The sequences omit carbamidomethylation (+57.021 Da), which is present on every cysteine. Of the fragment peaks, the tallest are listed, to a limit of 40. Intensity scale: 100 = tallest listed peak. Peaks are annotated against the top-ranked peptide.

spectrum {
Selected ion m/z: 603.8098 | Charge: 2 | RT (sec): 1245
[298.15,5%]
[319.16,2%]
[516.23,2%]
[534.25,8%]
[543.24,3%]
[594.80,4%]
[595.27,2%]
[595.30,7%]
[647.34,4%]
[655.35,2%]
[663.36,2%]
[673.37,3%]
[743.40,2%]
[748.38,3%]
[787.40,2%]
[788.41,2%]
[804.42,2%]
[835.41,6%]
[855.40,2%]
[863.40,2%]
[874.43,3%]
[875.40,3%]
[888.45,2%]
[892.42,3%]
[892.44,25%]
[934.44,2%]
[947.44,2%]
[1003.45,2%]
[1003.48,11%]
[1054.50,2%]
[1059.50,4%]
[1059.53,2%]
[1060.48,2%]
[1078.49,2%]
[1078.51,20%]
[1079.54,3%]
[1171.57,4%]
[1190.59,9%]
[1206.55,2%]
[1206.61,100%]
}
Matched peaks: 319.16 (y3+ +DGK); 534.25 (y5+ +NT); 647.34 (y6+ +I); 748.38 (y7+ +T); 835.41 (y8+ +S); 892.44 (y9+ +G); 1078.51 (y10+ +W); 673.37 (b6+); 787.40 (b7+ +N); 888.45 (b8+ +T); 1003.48 (b9+ +D); 874.43 (y9-H2O+); 875.40 (y9-NH3+); 298.15 (b2-NH3+); 655.35 (b6-H2O+); 594.80 (precursor-H2O++); 595.30 (precursor-NH3++); 1206.61 (precursor+)
Ranking:
* KWGSTINTDGK | 99%
Elemental formula: C52H83N15O18 | Calculated mass: 1205.6041 Da | Explained intensity: 79% | Backbone bonds with an ion: 9 of 10 | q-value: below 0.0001 | Species: Chryseobacterium nematophagum | Precursor neutral mass: 1205.605 Da | Order not shown by the fragments: G10-K11

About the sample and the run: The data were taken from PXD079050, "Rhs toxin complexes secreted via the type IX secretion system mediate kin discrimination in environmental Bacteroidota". This one is from Chryseobacterium nematophagum. Sample conditions: material: culture supernatant (secreted proteins); genotype: wild type; time: overnight culture; extract: TCA precipitation. Digested with trypsin. Acquisition was done on timsTOF HT.